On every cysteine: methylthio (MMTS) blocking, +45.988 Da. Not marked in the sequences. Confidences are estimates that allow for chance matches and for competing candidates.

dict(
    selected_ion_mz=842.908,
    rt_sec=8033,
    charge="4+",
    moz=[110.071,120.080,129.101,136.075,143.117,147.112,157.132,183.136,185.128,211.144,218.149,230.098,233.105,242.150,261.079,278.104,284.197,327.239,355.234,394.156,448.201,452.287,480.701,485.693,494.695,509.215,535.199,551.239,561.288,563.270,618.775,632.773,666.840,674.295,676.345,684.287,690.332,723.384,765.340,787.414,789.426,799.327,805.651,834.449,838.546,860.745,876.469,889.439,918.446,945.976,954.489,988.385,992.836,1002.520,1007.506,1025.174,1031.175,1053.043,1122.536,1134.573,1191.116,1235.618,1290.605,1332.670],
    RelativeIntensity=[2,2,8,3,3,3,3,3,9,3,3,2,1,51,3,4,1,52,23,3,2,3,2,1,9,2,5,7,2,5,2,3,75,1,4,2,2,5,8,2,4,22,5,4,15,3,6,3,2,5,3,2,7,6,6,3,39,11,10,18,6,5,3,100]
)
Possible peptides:
1) CKDDELTHLYTLILRPDNTYEVQ[+0.9840]IDGEK (confident)
Modified residues: deamidation on Q23
Backbone bonds with an ion: 15 of 27
From protein: Calreticulin (crt, Q0VJ74)
Location: 159-186
Stretches of unproven order: C1-K2, E5-H8, L14-Y20, D25-E27
Peak annotations:
y26+++ 1031.175
y19++ 1134.573
y18++ 1053.043
b8++ 494.695
y1-H2O 129.101
b9++ 551.239
y25+++ 992.836
y17++ 1002.520
y20++ 1191.116
y16++ 945.976
b2 278.104
y15++ 889.439
b10++ 632.773
b21+++ 860.745
y24+++ 954.489
Imm-Y 136.075
b21++ 1290.605
y1 147.112
Imm-H 110.071
y8 918.446
y6 690.332
b8 988.385
y5 561.288
y4 448.201
b11-H2O++ 674.295
b8-H2O++ 485.693

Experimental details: The sample derives from Heligmosomoides polygyrus bakeri. The sample: material: excretory-secretory products; time: L4 stage (6 days post infection). Protein digestion was performed with trypsin. Instrument used: LTQ Orbitrap Elite.